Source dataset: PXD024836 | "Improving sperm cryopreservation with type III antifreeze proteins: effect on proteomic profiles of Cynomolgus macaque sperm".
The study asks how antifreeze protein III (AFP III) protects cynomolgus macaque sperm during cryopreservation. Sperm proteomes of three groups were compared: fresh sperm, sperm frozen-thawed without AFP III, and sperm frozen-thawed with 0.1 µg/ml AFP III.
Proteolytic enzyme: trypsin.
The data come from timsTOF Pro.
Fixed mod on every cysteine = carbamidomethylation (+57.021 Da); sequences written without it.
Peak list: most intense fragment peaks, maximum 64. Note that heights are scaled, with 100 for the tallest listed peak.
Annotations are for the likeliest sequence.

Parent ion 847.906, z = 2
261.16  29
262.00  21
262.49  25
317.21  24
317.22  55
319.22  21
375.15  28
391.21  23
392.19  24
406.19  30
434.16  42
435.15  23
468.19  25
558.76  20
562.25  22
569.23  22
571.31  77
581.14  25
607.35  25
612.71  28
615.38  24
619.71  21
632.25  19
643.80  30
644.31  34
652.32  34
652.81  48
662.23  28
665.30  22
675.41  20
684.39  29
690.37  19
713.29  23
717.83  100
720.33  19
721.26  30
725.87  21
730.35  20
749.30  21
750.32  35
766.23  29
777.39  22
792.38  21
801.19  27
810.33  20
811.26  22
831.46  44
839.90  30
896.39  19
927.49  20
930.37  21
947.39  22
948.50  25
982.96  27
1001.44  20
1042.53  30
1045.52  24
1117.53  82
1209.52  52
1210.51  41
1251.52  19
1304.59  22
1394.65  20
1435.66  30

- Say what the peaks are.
  261.16: b2
317.22: y3
392.19: b3
615.38: y6
643.80: y12-NH3++
644.31: y12-NH3++ iso1
652.32: y12++
717.83: y13++
750.32: b6
831.46: y8
927.49: y9-H2O
1117.53: y11

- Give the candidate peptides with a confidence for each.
  #1 LFMWGDNSEGQIGLK | 99%

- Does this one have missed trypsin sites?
  None were missed.

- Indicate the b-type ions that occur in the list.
  b2, b3 and b6.

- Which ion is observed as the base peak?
  Ion y13++ is the peak at m/z 717.83: the last 13 residues (MWGDNSEGQIGLK), charge 2+.